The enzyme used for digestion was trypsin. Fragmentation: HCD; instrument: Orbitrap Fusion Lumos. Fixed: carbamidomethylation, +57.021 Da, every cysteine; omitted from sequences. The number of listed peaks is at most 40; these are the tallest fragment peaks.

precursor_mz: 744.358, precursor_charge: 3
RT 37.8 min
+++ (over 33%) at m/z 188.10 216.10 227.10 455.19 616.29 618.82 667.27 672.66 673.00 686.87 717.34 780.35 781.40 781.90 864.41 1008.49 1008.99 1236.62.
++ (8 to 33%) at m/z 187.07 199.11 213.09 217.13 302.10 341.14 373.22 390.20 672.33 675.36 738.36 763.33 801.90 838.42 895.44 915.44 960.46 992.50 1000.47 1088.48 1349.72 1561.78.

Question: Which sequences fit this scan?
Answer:
- NTPENNPDIPFKFTPENEK (99%)

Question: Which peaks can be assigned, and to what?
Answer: a2 188.10, internal TP 199.11, internal PD 213.09, b2 216.10, internal PE 227.10, internal PEN 341.14, internal PFK 373.22, y3 390.20, internal PENN 455.19, y5 616.29, y10^2 618.82, internal PENNPD 667.27, y17^3 672.66, y17^3 isotope 673.00, y11^2 675.36, y6 717.34, parent-H2O^3 738.36, y13^2 781.40, y13^2 isotope 781.90, y14^2 838.42, y7 864.41, y15^2 895.44, y8 992.50, y17^2 1008.49, y17^2 isotope 1008.99, y10 1236.62, y11 1349.72, y13 1561.78